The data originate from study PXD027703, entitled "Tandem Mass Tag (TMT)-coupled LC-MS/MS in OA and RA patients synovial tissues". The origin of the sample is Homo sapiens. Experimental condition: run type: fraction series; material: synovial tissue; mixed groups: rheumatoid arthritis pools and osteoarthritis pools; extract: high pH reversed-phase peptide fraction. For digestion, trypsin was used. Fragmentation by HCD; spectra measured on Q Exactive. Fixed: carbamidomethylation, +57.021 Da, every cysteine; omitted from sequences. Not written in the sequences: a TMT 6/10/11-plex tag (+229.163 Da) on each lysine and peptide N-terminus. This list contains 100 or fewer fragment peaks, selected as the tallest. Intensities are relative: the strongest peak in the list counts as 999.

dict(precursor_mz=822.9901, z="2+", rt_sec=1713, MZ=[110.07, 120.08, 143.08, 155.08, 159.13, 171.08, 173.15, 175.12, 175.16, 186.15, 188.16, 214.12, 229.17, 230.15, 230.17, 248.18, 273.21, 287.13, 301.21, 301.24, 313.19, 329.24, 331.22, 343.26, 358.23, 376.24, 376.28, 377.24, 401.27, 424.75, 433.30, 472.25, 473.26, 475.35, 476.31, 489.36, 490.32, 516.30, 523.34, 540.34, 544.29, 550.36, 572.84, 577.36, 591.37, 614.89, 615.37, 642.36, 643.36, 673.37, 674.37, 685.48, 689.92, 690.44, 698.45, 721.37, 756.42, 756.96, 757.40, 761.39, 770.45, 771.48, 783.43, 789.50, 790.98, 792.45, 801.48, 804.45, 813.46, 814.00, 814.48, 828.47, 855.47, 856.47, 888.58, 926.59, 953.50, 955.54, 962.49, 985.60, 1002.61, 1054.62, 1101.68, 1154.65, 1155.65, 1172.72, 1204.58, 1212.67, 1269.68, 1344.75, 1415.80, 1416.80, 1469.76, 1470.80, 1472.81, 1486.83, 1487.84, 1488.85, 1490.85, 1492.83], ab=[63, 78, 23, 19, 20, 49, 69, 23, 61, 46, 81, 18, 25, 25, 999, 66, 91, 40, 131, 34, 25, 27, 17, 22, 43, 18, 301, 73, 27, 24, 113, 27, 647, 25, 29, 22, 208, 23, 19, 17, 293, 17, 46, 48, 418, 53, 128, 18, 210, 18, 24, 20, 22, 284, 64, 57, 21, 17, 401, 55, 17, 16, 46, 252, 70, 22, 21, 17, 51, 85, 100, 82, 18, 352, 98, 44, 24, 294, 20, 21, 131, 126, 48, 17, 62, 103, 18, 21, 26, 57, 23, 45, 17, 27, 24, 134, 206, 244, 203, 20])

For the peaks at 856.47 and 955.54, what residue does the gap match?
The residue matching the gap of 99.07 is valine (V), residue mass 99.07.

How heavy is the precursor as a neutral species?
It comes to 1643.966 Da, via (m/z − 1.00728) × 2.

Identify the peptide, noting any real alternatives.
AGDAVNVVVTGGK
Assignment confidence: firm

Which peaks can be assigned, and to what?
214.12 → internal VN
230.17 → cleaved tag
273.21 → a1
301.21 → b1
313.19 → internal VNV
358.23 → b2
376.28 → y1
433.30 → y2
473.26 → b3
490.32 → y3
516.30 → a4
544.29 → b4
591.37 → y4
615.37 → a5
643.36 → b5
690.44 → y5
757.40 → b6
789.50 → y6
814.00 → precursor-H2O++
814.48 → precursor-NH3++
828.47 → a7
856.47 → b7
888.58 → y7
955.54 → b8
985.60 → y8-NH3
1002.61 → y8
1054.62 → b9
1101.68 → y9
1155.65 → b10
1172.72 → y10
1212.67 → b11
1269.68 → b12

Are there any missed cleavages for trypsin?
No, none.

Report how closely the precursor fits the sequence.
The error is +2.7 ppm, given a calculated m/z of 822.9879.

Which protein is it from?
EMILIN-2 (EMILIN2, Q9BXX0), residues 1016 to 1028.